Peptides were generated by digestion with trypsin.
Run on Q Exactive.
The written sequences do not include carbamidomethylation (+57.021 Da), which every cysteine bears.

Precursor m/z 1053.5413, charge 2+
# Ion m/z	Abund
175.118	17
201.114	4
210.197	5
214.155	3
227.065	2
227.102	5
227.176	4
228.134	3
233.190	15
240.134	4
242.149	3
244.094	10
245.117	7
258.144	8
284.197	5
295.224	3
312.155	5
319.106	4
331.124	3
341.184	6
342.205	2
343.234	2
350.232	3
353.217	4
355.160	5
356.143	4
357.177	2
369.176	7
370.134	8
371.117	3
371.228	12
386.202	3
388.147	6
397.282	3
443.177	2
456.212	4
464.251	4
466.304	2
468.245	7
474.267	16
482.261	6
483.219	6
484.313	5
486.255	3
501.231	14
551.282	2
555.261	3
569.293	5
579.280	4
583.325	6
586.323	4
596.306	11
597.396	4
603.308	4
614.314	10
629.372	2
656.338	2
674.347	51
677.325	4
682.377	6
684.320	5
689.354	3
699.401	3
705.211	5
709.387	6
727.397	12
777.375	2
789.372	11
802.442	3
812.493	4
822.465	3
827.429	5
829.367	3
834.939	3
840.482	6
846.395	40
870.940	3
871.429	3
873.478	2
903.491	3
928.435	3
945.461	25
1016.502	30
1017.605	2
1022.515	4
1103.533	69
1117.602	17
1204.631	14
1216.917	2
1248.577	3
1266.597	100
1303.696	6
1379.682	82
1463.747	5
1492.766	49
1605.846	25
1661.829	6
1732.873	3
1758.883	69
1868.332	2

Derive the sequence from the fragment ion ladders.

Precursor m/z 1053.5413, charge 2+, neutral mass 2105.068 Da.

With water plus a proton (19.018) as the starting point, the y ladder from the C-terminus reads:
y1 175.118: +156.100 = R
y ion 474.267: +299.149 = possibly L/I + W
y ion 603.308: +129.041 = E
y ion 674.347: +71.039 = A
y ion 789.372: +115.025 = D
y ion 846.395: +57.023 = G
y ion 945.461: +99.066 = V
y ion 1016.502: +71.041 = A
y ion 1103.533: +87.031 = S
y ion 1266.597: +163.064 = Y
y ion 1379.682: +113.085 = L/I
y ion 1492.766: +113.084 = L/I
y ion 1605.846: +113.080 = L/I
Remaining mass between the last y ion and MH+: 500.23 = a stretch that the mass alone does not identify

The b series is read from the N-terminus and starts from a proton (1.007):
b2 244.094: +243.087 = possibly D + Q, or E + N, or G + W
b3 331.124: +87.030 = S
b4 388.147: +57.023 = G
b5 501.231: +113.084 = L/I
b6 614.314: +113.083 = L/I
b7 727.397: +113.083 = L/I
b8 840.482: +113.085 = L/I

Reading, N- to C-terminus: <243.087>SGLLLLYSAVGDAE<299.149>R (unresolved stretches are given as masses). L = Leu or Ile.

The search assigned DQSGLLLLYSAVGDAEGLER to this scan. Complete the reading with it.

243.087: DQ, 243.086 by calculation
299.149: GLE, 299.148 by calculation
Calculated mass 2105.064 Da; observed 2105.068 Da.

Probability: 99%
Matched peaks:
175.118 y1
227.065 b2-NH3
227.176 int LL
228.134 int AVG
240.134 int SGL-H2O
244.094 b2
258.144 int SGL
284.197 int GLL
331.124 b3
370.134 b4-H2O
371.117 b4-NH3
371.228 int SGLL
386.202 int QSGL
388.147 b4
397.282 int GLLL
474.267 y4
483.219 b5-H2O
501.231 b5
586.323 a6
596.306 b6-H2O
603.308 y5
614.314 b6
656.338 y6-H2O
674.347 y6
699.401 a7
709.387 b7-H2O
727.397 b7
789.372 y7
812.493 a8
822.465 b8-H2O
829.367 y8-NH3
840.482 b8
846.395 y8
928.435 y9-NH3
945.461 y9
1016.502 y10
1103.533 y11
1248.577 y12-H2O
1266.597 y12
1379.682 y13
1492.766 y14
1605.846 y15